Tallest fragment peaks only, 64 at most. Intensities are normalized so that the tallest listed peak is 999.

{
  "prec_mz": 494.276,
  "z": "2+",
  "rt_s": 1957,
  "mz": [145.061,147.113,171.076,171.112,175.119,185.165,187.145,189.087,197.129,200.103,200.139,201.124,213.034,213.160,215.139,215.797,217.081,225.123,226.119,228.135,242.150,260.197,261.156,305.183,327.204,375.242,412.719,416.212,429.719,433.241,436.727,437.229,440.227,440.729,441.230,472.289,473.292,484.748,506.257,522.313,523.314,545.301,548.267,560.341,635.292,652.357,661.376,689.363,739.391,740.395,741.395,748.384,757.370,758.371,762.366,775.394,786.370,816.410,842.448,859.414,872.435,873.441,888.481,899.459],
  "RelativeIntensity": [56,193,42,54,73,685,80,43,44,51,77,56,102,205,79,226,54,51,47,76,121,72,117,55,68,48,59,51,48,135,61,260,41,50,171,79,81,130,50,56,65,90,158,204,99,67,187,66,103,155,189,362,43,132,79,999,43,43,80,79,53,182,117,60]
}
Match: VINLDQGTK [99%]
Molecular formula: C42H74N12O15 | Matched intensity: 38% | Cleavages seen: 8 of 8 | Neutral mass: 986.537 Da | Residues whose order the peaks leave open: none
Peak labels:
147.113: y1
305.183: y3
433.241: y4
548.267: y5
775.394: y7
888.481: y8
213.160: b2
327.204: b3
740.395: b7
416.212: y4-NH3
758.371: y7-NH3
185.165: a2

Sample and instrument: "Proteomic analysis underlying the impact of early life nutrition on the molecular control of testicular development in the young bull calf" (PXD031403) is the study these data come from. The sample analysed here came from Bos taurus. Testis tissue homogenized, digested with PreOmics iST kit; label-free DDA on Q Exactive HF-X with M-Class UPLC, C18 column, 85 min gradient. Sample conditions: material: testes parenchyma. Proteolysis: trypsin. The data were collected using HCD fragmentation.